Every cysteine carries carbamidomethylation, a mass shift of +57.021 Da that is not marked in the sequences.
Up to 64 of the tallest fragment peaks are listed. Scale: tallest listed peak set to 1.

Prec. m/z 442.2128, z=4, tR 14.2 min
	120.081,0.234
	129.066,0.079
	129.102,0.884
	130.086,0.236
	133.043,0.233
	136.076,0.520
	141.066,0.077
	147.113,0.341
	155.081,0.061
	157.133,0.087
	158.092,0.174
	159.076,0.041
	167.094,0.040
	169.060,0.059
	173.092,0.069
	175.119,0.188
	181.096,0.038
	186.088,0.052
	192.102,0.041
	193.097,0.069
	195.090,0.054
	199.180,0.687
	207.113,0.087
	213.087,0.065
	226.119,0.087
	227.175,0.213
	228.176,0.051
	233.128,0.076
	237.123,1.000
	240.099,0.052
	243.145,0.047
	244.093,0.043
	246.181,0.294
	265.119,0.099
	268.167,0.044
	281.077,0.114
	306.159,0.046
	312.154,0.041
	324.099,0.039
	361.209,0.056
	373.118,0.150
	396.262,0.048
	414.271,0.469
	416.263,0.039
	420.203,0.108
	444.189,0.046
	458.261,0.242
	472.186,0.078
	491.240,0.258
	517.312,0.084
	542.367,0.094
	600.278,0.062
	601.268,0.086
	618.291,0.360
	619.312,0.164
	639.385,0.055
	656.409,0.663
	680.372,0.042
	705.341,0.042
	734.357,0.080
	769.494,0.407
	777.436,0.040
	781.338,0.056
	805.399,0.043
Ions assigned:
  175.119 y1 +R
  306.159 y2 +M
  420.203 y3 +N
  491.240 y4 +A
  207.113 y5+++ +K
  734.357 y6 +D
  805.399 y7 +A
  186.088 b2 +NA
  169.060 b2-NH3
  158.092 a2
  120.081 imm(F)
Rank 1: NAEQFKDQADKANMR
Conf.: 0.90
Close rivals: nothing close
Modifications: none; Calculated monoisotopic mass: 1764.8213 Da; Intensity explained: 13%; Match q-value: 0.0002; Source protein: Myosin-9 (MYH9, P14105); Position in protein: 1857-1871; Order taken from the database: N1-A2, E3-Q8
Looks chimeric with: ILNKPGLK, charge 2, m/z 441.79; its peaks: y1 147.113, b2 227.175, y4 414.271, y5 542.367, y6 656.409, y7 769.494

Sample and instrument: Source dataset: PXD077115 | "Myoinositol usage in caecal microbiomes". The sample comes from Gallus gallus. The sample: material: enrichment culture cell pellet from caecal digesta; treatment: 13C-labelled myo-inositol, 1 mM; dose: 1 mM; time: 8 hour incubation; medium: anaerobic minimal medium, 39 °C. The protease here was trypsin. Measured on Q Exactive HF (HCD).